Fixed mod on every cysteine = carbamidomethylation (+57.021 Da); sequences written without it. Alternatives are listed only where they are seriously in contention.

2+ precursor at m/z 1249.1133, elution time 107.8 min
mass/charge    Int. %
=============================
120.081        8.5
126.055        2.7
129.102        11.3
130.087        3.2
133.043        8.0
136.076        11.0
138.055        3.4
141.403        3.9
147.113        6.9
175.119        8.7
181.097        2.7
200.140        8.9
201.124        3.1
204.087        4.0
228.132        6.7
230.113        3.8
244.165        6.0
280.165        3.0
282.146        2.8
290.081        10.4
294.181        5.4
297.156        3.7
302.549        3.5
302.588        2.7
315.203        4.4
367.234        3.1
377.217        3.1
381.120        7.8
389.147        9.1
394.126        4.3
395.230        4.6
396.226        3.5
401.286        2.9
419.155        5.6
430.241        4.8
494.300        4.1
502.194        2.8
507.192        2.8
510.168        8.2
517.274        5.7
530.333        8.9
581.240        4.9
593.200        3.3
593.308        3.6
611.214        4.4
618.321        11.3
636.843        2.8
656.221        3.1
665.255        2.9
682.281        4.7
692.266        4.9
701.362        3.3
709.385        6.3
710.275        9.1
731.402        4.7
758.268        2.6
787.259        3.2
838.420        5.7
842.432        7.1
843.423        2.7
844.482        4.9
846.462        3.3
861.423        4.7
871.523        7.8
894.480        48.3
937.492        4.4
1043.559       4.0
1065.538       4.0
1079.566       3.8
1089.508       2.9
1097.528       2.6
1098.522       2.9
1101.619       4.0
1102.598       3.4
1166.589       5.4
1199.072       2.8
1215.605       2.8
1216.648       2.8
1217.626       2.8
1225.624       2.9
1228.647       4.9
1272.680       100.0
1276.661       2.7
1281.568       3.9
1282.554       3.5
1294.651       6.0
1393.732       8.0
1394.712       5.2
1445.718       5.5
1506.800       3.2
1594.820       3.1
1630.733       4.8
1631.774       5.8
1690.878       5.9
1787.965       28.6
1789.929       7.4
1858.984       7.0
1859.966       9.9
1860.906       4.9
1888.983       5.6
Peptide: GYCEVTPPSIVQTQVEGGSTLFK, confident, 98%
Theoretical neutral mass: 2496.2206 Da | Bond coverage: 15 of 22 | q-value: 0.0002 | Organism: Tenebrio molitor | Precursor neutral mass: 2496.212 Da
Explained peaks:
- 120.08: immonium F
- 129.10: y1-H2O
- 130.09: y1-NH3
- 133.04: immonium C(cam)
- 136.08: immonium Y
- 147.11: y1
- 294.18: y2
- 381.12: b3
- 389.15: int(CEV)
- 510.17: b4
- 682.28: a6
- 692.27: b6-H2O
- 709.39: y7
- 710.28: b6
- 838.42: y8
- 894.48: y17^2
- 937.49: y9
- 1065.54: y10
- 1166.59: y11
- 1276.66: y12-H2O
- 1294.65: y12
- 1393.73: y13
- 1506.80: y14
- 1690.88: y16
- 1787.97: y17
- 1888.98: y18

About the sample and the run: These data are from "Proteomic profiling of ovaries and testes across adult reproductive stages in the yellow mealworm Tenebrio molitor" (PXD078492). Organism of origin: Tenebrio molitor. Sample details: material: ovary; time: 1 days post-eclosion. Protein cleavage by trypsin. The fragmentation method was HCD, and the measurements were made on Q Exactive HF.